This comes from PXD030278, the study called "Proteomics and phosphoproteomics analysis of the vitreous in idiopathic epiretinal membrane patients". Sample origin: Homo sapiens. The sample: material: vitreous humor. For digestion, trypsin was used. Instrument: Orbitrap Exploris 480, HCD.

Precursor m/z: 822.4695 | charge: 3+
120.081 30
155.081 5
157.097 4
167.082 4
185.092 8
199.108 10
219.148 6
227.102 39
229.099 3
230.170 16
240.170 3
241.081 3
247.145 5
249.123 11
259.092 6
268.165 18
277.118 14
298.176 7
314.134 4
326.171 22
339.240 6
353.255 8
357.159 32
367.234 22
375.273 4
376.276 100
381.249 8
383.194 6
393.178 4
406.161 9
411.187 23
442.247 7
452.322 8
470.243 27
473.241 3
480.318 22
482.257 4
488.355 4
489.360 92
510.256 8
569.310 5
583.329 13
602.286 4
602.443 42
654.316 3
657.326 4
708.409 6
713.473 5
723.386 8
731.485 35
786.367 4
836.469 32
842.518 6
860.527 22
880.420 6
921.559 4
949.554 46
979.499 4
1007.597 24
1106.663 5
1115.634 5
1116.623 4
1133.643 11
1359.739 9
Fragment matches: 376.276 is y1 +K[TMT6plex], 489.360 is y2 +I, 602.443 is y3 +L, 731.485 is y4 +E, 860.527 is y5 +E, 1007.597 is y6 +F, 1106.663 is y7 +V, 268.165 is b3 +IPG, 381.249 is b4 +I, 480.318 is b5 +V, 708.409 is b7 +PM, 836.469 is b8 +Q, 949.554 is b9 +I, 1133.643 is b11 +PS, 1359.739 is b13 +PE, 713.473 is y4-H2O, 842.518 is y5-H2O, 1115.634 is b11-H2O, 240.170 is a3, 353.255 is a4, 452.322 is a5, 921.559 is a9, 155.081 is int(PG), 157.097 is int(PS-CO), 167.082 is int(PS-H2O), 185.092 is int(PS), 199.108 is int(PE-CO), 219.148 is int(VF-CO), 227.102 is int(PE), 229.099 is int(PM), 241.081 is int(EE-H2O), 247.145 is int(VF), 249.123 is int(FE-CO), 259.092 is int(EE), 277.118 is int(FE), 298.176 is int(IPS), 314.134 is int(SPE), 326.171 is int(PEV), 357.159 is int(PMQ), 367.234 is int(PGIV), 406.161 is int(FEE), 411.187 is int(PSPE), 470.243 is int(PMQI), 473.241 is int(PEVF), 510.256 is int(PSPEV), 602.286 is int(PEVFE), 657.326 is int(PSPEVF), 120.081 is Imm-F, 230.170 is intact tag
Leading candidate: IPGIVPMQIPSPEVFEELIK[TMT6plex], 99%
PTMs: a TMT 6/10/11-plex tag on K20; Elemental formula: C113[13C]4H190N23[15N]O31S; Precursor error: +0.5 ppm; Explained intensity: 91%; Bond coverage: 14 of 19; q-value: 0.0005; From protein: Retinol-binding protein 3 (RBP3, P10745); Residues: 1011-1030; Protein's organism: Homo sapiens; Measured neutral mass: 2464.387 Da; Order not shown by the fragments: I1-G3, P6-M7, P10-S11, P12-E13